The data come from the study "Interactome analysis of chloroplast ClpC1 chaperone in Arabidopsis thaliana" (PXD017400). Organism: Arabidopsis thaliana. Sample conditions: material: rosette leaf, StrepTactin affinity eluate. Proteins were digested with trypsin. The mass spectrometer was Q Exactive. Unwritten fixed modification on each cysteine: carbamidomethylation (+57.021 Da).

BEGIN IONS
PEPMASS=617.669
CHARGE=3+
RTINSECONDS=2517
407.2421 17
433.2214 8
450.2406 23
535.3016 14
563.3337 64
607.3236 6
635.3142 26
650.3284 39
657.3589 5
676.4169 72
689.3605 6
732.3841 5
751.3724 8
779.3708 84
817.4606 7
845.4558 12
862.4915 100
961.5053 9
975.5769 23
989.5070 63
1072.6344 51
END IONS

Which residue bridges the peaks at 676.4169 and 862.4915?
The gap equals 186.0746 and corresponds to tryptophan (W), which has a residue mass of 186.0793.

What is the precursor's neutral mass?
1849.985 Da. Working: subtract the proton mass 1.00728 from the m/z, then multiply by 3.

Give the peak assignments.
{"y4": 563.3337, "y5": 676.4169, "y6": 862.4915, "y7": 975.5769, "y8": 1072.6344, "b4": 407.2421, "b5": 535.3016, "b6": 650.3284, "b7": 779.3708, "b9": 989.5070, "y3-NH3": 433.2214, "a7": 751.3724}

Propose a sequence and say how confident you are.
1. HAVVQDEPLWIIFQR (near certain)

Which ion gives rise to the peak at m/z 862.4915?
The m/z 862.4915 peak is y6, meaning the last 6 residues (WIIFQR), charge 1+.